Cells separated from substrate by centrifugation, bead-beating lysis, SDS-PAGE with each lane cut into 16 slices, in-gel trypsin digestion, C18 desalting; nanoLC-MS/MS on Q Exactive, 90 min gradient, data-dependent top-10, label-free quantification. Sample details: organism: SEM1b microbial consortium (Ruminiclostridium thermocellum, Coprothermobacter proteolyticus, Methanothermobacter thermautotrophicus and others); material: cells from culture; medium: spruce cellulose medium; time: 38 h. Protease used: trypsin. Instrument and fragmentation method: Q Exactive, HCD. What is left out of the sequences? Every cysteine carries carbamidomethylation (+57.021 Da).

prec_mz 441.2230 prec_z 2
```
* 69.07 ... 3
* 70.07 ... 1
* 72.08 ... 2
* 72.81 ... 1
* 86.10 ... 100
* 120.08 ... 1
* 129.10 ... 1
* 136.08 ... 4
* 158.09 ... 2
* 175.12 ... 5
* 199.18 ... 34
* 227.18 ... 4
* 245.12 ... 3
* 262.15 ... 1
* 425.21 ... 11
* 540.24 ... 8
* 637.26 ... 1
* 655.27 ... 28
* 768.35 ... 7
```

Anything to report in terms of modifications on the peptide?
The answer is no.

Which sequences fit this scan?
IIDDYSR
Confidence: 0.99
Not ruled out: n/a

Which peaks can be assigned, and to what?
86.10 imm(L/I)
136.08 imm(Y)
158.09 y1-17
175.12 y1
199.18 a2
227.18 b2
245.12 y2-17
262.15 y2
425.21 y3
540.24 y4
637.26 y5-18
655.27 y5
768.35 y6

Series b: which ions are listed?
b2.

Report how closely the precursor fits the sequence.
That is an error of +2.7 ppm, since the calculated m/z is 441.2218.